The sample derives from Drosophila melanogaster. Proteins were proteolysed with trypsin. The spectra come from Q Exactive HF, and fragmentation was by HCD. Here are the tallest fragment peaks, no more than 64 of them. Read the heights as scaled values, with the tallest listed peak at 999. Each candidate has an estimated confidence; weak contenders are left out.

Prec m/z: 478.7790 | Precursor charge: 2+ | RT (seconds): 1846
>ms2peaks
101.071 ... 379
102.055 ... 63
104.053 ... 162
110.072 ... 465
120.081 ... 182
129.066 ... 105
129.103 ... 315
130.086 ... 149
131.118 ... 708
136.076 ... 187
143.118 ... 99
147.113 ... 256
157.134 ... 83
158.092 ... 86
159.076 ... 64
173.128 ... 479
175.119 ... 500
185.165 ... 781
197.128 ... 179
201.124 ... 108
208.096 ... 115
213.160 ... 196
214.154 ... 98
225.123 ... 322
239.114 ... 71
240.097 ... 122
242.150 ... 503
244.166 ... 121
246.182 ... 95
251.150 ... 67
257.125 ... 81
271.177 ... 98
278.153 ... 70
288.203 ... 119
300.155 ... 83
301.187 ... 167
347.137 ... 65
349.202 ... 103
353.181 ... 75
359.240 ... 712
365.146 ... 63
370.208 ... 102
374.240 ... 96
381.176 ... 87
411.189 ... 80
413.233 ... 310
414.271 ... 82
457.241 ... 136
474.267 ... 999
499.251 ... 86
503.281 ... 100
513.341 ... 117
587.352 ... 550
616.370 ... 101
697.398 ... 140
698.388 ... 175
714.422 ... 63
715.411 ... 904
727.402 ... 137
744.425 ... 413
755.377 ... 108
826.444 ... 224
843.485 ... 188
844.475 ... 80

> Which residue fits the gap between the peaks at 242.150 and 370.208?
The spacing comes out at 128.058. That corresponds to glutamine (Q), residue mass 128.059.

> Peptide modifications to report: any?
Affirmative: deamidation on N5.

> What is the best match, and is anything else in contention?
LQQLN[+0.9840]AIR
Conf.: 99%

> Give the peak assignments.
immonium Q	101.07
y1-NH3+	158.09
y1+	175.12
a2+	214.15
b2-NH3+	225.12
b2+	242.15
internal QQ	257.13
y2-NH3+	271.18
y2+	288.20
internal LN[+0.9840]A	300.16
b3-NH3+	353.18
y3+	359.24
b3+	370.21
y4-NH3+	457.24
y4+	474.27
y5+	587.35
y6-NH3+	698.39
y6+	715.41
y7-NH3+	826.44

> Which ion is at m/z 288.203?
The peak at m/z 288.203 comes from y2+, that is, the last 2 residues (IR), charge 1+.